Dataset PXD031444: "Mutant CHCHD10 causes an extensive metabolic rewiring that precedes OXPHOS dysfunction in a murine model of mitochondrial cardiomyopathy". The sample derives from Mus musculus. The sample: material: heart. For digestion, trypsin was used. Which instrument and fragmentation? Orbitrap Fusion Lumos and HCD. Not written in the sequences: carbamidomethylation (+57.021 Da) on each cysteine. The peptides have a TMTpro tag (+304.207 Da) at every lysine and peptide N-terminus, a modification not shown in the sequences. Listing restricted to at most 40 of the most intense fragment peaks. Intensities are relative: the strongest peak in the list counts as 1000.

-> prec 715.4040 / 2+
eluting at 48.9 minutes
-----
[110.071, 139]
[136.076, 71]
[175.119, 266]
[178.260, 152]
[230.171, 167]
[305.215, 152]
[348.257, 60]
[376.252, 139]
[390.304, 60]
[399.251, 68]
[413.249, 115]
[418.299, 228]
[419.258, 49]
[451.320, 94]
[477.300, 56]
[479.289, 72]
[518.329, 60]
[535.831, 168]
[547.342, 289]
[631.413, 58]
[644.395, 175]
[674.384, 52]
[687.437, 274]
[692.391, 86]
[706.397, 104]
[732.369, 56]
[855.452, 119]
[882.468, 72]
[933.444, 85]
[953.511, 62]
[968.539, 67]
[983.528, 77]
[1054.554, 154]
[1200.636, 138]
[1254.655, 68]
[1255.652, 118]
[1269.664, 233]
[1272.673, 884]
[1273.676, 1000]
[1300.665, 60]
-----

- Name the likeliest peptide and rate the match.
  ATAGSYISSLR (prob. 99%)

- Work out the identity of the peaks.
  Y immonium (136.076) | y1 (175.119) | whole tag (305.215) | a1 (348.257) | b1 (376.252) | b2 (477.300) | b5-18 (674.384) | b5 (692.391) | parent-18^2 (706.397) | b6 (855.452) | y8 (882.468) | y9 (953.511) | b7 (968.539) | y10 (1054.554)
Looks chimeric with: NVLGHMQQGGSPTPFDR [z=3] - b2 (518.329) | b3 (631.413) | y6 (732.369) | y9 (933.444) | b9 (1269.664)